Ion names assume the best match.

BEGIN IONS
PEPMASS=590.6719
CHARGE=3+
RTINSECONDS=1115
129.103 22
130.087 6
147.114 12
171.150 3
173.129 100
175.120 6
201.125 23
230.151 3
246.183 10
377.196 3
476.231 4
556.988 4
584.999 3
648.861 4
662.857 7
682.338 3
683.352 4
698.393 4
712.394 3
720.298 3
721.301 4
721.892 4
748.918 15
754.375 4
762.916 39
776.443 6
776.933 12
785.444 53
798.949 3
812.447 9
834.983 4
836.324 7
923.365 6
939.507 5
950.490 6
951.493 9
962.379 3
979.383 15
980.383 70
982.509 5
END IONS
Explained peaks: 147.114 -> y1+; 246.183 -> y2+; 785.444 -> y14++; 834.983 -> y15++; 556.988 -> y15+++; 201.125 -> b2+; 698.393 -> b13++; 762.916 -> b14++; 812.447 -> b15++; 129.103 -> y1-H2O+; 130.087 -> y1-NH3+; 648.861 -> y11-H2O++; 776.443 -> y14-H2O++; 776.933 -> y14-NH3++; 173.129 -> a2+; 584.999 -> precursor-NH3+++
Best match: TVAALVRGDRELNEVK (confidence 0.90)
Molecular formula: C75H132N24O25; Calculated monoisotopic mass: 1768.9795 Da; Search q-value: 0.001; Protein: Proline--tRNA ligase (proS, A0A4P6HQB2)

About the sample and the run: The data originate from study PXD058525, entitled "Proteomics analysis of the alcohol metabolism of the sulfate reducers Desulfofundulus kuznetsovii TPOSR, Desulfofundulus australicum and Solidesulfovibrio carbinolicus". Sample details: material: cells; genotype: wild type; treatment: electron donor: ethanol; dose: 20 mM; medium: sulfate basal medium with cobalt and vitamin B12; time: mid-exponential phase. The peptides come from proteins digested with trypsin. Setup: Orbitrap Exploris 480, HCD.